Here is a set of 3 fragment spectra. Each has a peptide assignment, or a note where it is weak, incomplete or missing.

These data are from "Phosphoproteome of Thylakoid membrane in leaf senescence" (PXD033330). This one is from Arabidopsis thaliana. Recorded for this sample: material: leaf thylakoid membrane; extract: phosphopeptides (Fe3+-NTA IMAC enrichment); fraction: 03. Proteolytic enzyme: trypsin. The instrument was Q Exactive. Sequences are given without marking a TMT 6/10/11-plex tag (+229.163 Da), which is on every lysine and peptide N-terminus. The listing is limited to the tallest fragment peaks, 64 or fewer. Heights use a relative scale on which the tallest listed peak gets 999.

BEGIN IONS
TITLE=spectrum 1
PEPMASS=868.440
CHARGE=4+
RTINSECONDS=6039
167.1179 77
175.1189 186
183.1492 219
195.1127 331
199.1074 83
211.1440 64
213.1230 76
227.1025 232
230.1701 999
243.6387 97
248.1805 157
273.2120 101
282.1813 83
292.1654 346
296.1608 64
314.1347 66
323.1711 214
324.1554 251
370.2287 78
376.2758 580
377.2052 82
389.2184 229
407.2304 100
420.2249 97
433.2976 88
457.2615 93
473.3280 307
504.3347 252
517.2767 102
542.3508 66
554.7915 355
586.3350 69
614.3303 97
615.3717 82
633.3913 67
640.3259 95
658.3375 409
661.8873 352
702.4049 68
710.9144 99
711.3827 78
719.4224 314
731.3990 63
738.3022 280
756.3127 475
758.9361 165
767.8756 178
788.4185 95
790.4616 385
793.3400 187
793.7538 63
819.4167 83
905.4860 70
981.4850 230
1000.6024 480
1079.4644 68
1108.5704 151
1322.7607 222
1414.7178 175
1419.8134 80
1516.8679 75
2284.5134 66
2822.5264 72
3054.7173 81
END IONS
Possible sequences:
* AS[Phospho]SSNPPEPESSSPPPPPPPPQPLASQQK [tentative, 60%]
* ASS[Phospho]SNPPEPESSSPPPPPPPPQPLASQQK [doubtful, 25%]
* anything else [doubtful, 15%]
Fragment ions, taking the likeliest candidate: internal PP-CO at 167.12, internal PL-CO at 183.15, internal PP at 195.11, internal PE-CO at 199.11, internal PL at 211.14, internal PE at 227.10, intact tag at 230.17, a1+ at 273.21, internal PLA at 282.18, internal PPP at 292.17, internal PES at 314.13, internal PPQ at 323.17, internal PPE at 324.16, b2-H3PO4+ at 370.23, y1+ at 376.28, internal PPPP at 389.22, internal PPPQ at 420.22, b3-H3PO4+ at 457.26, y2+ at 504.33, internal PPPPQ at 517.28, internal PPPPPQ at 614.33, y3-NH3+ at 615.37, b5-H3PO4+ at 658.34, y10++ at 661.89, y4-NH3+ at 702.40, y4+ at 719.42, b5-H2O+ at 738.30, b5+ at 756.31, y12++ at 758.94, y5+ at 790.46, b8-H3PO4+ at 981.49, y7+ at 1000.60, b8+ at 1079.46, y10+ at 1322.76, y11+ at 1419.81, y12+ at 1516.87

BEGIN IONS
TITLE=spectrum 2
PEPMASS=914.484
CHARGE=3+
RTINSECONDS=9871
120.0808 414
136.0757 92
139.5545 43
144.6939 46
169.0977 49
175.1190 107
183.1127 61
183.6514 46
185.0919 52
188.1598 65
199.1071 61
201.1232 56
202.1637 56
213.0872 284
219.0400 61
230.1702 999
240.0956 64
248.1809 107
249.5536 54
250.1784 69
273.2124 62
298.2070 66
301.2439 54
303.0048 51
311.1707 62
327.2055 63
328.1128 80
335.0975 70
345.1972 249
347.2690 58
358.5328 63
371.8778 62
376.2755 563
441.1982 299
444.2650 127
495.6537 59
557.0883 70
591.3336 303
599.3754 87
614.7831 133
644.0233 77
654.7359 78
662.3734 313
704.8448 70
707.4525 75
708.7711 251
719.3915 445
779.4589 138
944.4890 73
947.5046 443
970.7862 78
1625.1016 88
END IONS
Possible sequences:
* DVFAGIDPDLDAQVEFGAFQK isolated at M+1 [fairly confident, 90%]
Calculated monoisotopic mass: 2739.4161 Da | Order taken from the database: I6-D7, P8-F16, G17-Q20
Fragment ions: immonium F at 120.08, intact tag at 230.17, internal DPD at 328.11, b1+ at 345.20, y1+ at 376.28, internal IDPD at 441.20, b2+ at 444.27, b3+ at 591.33, b4+ at 662.37, b5+ at 719.39, y5+ at 779.46, b7+ at 947.50

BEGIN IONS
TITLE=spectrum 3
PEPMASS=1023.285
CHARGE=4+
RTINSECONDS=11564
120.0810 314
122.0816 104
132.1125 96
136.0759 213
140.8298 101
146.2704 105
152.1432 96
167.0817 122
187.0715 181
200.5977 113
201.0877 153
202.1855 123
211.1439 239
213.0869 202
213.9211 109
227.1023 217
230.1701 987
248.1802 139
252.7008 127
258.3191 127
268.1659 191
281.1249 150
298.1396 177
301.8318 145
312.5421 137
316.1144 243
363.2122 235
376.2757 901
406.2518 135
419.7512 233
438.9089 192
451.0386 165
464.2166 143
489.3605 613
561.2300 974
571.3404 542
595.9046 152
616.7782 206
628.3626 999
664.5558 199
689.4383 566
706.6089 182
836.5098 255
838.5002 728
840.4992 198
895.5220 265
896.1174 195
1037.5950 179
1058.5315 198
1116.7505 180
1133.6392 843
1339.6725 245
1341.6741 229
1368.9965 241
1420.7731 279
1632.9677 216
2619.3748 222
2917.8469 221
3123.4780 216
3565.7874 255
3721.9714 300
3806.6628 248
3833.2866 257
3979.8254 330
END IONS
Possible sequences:
* VAGNGPLGEAEDLLYPGGSFDPLGLATDPEAFAELK isolated at M+1 [fairly confident, 90%]
Calculated monoisotopic mass: 4088.1036 Da | Order taken from the database: V1-N4, P6-L7, E9-D12, L13-D28, P29-A31, A33-E34
Fragment ions: immonium F at 120.08, immonium Y at 136.08, intact tag at 230.17, internal GPL at 268.17, internal PEA at 298.14, internal AED at 316.11, y1+ at 376.28, y2+ at 489.36, internal PGGSFD at 561.23, b4+ at 571.34, b5+ at 628.36, y4+ at 689.44, y5+ at 836.51, b7+ at 838.50, b8+ at 895.52, y8+ at 1133.64, b12+ at 1339.67, y23-H2O+ at 2619.37